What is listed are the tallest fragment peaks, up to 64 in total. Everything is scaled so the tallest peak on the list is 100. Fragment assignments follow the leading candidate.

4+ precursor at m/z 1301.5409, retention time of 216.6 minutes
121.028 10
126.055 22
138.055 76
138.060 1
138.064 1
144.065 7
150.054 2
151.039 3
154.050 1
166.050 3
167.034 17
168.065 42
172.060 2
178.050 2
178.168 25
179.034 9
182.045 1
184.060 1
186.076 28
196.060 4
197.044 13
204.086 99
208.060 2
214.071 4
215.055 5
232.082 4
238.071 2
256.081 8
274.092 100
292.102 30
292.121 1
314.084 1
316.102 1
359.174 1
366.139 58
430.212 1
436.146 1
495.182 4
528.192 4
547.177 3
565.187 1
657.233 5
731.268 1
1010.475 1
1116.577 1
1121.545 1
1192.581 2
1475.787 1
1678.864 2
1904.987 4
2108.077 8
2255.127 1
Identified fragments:
y12	1475.787
b3	359.174
b4	430.212
b10	1116.577
HexNAc fragment oxonium	138.055
HexNAc fragment oxonium	144.065
HexNAc-2H2O oxonium	168.065
HexNAc-H2O oxonium	186.076
HexNAc oxonium	204.086
NeuAc-H2O oxonium	274.092
NeuAc oxonium	292.102
HexHexNAc oxonium	366.139
Hex2HexNAc oxonium	528.192
HexHexNAcNeuAc oxonium	657.233
Y0	1904.987
Y1	2108.077
Top candidate: LMNAPLYLAEWQNITK plus an N-glycan near 3298 Da; its composition is open
ID confidence: probable, 90%

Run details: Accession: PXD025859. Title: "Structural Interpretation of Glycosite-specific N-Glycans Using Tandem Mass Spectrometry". Recorded for this sample: organism: Mus musculus; material: brain; treatment: untreated; extract: C18 desalting, MAX then HILIC glycopeptide enrichment. Cleaved with trypsin. Acquired on Orbitrap Fusion Lumos with HCD.